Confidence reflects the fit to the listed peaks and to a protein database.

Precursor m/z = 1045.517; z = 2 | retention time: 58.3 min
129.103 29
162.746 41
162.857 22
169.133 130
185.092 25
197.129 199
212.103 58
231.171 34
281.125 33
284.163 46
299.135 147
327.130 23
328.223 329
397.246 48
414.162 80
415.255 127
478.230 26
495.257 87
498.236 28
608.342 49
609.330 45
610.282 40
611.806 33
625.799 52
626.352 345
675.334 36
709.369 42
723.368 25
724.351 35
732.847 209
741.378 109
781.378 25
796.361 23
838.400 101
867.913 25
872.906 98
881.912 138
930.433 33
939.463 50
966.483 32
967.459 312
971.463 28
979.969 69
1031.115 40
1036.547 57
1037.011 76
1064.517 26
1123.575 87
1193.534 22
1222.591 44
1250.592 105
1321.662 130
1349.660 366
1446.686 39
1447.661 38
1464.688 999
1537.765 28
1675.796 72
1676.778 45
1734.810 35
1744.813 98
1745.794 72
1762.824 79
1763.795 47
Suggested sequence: SALGSHREEPWVDPNSPVL (99%)
Formula: C92H140N26O30; Calculated mass: 2089.0229 Da; Matched intensity: 91%; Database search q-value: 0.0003; Residues whose order the peaks leave open: S1-A2, L3-H6
What each peak is:
129.103 29 unknown
162.746 41 unknown
162.857 22 unknown
169.133 130 internal PV-CO
185.092 25 internal SP
197.129 199 internal PV
212.103 58 internal PN
231.171 34 y2
281.125 33 internal PNS-H2O
284.163 46 internal SPV
299.135 147 internal PNS
327.130 23 internal DPN
328.223 329 y3
397.246 48 y4-H2O
414.162 80 internal DPNS
415.255 127 y4
478.230 26 unknown
495.257 87 internal PNSPV
498.236 28 internal PWVD
608.342 49 y6-H2O
609.330 45 y6-NH3
610.282 40 unknown
611.806 33 unknown
625.799 52 b11++
626.352 345 y6
675.334 36 b12++
709.369 42 b7
723.368 25 y7-H2O
724.351 35 y7-NH3
732.847 209 b13++
741.378 109 y7
781.378 25 b14++
796.361 23 unknown
838.400 101 unknown
867.913 25 unknown
872.906 98 b16-H2O++
881.912 138 b16++
930.433 33 b17++
939.463 50 a9
966.483 32 y17++
967.459 312 b9
971.463 28 b18-NH3++
979.969 69 b18++
1031.115 40 unknown
1036.547 57 unknown
1037.011 76 p-NH3++
1064.517 26 b10
1123.575 87 y10
1193.534 22 unknown
1222.591 44 a11
1250.592 105 b11
1321.662 130 a12
1349.660 366 b12
1446.686 39 b13-H2O
1447.661 38 b13-NH3
1464.688 999 b13
1537.765 28 y13
1675.796 72 b15
1676.778 45 unknown
1734.810 35 a16
1744.813 98 b16-H2O
1745.794 72 b16-NH3
1762.824 79 b16
1763.795 47 unknown

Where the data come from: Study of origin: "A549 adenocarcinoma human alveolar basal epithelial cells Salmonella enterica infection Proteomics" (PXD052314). Species in the dataset: Escherichia coli and Homo sapiens. The sample: strain: A549; material: cells. Sample preparation did not include digestion with a protease. Fragmentation: HCD; instrument: Orbitrap Exploris 480.